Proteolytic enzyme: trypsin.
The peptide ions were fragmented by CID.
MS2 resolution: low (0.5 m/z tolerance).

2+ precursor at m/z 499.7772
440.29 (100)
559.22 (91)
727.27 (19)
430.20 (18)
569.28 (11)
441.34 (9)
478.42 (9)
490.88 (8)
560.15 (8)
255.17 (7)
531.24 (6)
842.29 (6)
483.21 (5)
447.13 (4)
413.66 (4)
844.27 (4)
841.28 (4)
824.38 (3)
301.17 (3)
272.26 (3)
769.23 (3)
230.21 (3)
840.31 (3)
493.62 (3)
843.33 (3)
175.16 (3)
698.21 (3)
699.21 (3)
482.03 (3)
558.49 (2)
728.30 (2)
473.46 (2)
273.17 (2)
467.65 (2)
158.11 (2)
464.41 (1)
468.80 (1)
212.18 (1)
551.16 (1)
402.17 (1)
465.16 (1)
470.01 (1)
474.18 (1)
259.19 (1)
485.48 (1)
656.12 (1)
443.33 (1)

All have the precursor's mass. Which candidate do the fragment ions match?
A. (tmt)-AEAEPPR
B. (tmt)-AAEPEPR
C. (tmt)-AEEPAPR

Best fit: C
Count of matched b and y ions: 8 for A, 6 for B and 11 for C.

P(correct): 99%
Annotated peaks:
- 175.16: y1
- 272.26: y2
- 440.29: y4
- 569.28: y5
- 698.21: y6
- 301.17: b1
- 430.20: b2
- 559.22: b3
- 727.27: b5
- 824.38: b6
- 255.17: y2-NH3
- 531.24: a3
- 490.88: precursor-H2O++
- 441.34: y4 iso1
- 560.15: b3 iso1
- 728.30: b5 iso1